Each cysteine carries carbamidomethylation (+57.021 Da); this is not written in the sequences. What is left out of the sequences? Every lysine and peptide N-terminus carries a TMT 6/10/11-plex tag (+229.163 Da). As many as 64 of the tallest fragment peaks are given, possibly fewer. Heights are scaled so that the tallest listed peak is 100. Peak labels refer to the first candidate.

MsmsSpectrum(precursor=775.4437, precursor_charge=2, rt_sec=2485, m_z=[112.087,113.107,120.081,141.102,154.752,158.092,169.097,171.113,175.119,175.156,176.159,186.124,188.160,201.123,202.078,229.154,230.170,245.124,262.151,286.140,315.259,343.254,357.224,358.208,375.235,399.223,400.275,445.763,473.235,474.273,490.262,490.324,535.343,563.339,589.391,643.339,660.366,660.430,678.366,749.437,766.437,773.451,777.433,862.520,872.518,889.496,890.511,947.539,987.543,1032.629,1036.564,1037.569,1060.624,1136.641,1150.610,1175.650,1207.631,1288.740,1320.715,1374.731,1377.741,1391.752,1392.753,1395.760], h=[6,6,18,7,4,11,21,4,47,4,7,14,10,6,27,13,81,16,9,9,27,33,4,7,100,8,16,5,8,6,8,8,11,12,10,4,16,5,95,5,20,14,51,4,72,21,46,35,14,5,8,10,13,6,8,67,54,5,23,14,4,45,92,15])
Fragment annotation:
y1: 175.12
y2: 262.15
y3: 375.24
y4: 490.26
y6: 660.37
y7: 773.45
y8: 872.52
y9: 987.54
y10: 1150.61
y11: 1207.63
b1: 343.25
b2: 400.28
b3: 563.34
b4: 678.37
b5: 777.43
b6: 890.51
b7: 947.54
b8: 1060.62
b9: 1175.65
b10: 1288.74
y1-NH3: 158.09
y2-NH3: 245.12
y3-H2O: 357.22
y3-NH3: 358.21
y4-NH3: 473.24
y6-NH3: 643.34
a1: 315.26
a3: 535.34
a5: 749.44
a6: 862.52
a8: 1032.63
precursor-H2O++: 766.44
LG internal: 171.11
LS internal: 201.12
GLD internal: 286.14
LGLD internal: 399.22
immonium R-NH3: 112.09
tag ion: 230.17
Possible peptides: {"LGYDVLGLDLSR": 0.99}
Modifications: only the fixed ones
Elemental formula: C67[13C]4H117N16[15N]O21
Monoisotopic mass: 1548.8714 Da
Mass error: +0.9 ppm
Share of listed intensity explained: 70%
Cleavages seen: 11 of 11
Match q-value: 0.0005
Measured neutral mass: 1548.873 Da

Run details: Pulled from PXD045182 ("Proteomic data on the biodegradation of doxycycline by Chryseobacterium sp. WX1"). The sample material stems from Chryseobacterium sp. P567. Conditions of this sample: strain: WX1; material: cells; time: 24 h; medium: doxycycline degradation medium. Proteolysis was carried out with trypsin. For these measurements the instrument was Orbitrap Exploris 480 and fragmentation was done by HCD.